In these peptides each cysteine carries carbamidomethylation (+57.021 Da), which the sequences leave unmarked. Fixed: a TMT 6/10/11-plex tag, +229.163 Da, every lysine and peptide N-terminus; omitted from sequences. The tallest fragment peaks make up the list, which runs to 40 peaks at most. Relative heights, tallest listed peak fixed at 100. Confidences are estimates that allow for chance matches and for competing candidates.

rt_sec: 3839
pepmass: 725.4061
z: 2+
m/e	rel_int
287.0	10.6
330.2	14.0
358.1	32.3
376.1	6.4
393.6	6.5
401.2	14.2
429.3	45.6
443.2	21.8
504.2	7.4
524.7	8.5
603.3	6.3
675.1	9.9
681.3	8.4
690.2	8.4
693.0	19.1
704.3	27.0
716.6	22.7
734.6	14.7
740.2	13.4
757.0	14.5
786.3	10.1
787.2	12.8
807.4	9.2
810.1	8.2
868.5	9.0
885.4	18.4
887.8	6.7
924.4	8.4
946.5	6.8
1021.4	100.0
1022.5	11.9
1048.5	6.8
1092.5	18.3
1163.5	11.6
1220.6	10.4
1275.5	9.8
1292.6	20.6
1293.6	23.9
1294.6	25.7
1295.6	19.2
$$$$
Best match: GAAPPYVYAVGR (confidence 99%)
Theoretical neutral mass: 1448.7979 Da; Precursor mass error: -0.2 ppm; Share of listed intensity explained: 51%; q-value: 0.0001; Source protein: Phosphatidylinositol 3,4,5-trisphosphate-dependent Rac exchanger 1 protein (PREX1, Q8TCU6); Protein's organism: Homo sapiens; Neutral mass: 1448.798 Da; Order not fixed by the main ion series: P5-Y6, A9-G11
Interpreted peaks: {"287.0": "b1", "330.2": "a2", "358.1": "b2", "401.2": "a3", "429.3": "b3", "716.6": "precursor-H2O++", "786.3": "b6", "885.4": "b7", "924.4": "y8", "1021.4": "y9", "1022.5": "y9 M+1", "1048.5": "b8", "1092.5": "y10", "1163.5": "y11", "1275.5": "b11"}

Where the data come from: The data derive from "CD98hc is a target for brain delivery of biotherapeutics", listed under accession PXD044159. The sample analysed here came from Homo sapiens. enzyme=trypsin. The spectra come from Orbitrap Fusion, and fragmentation was by CID. Expect fragment mass errors of up to 0.5 m/z.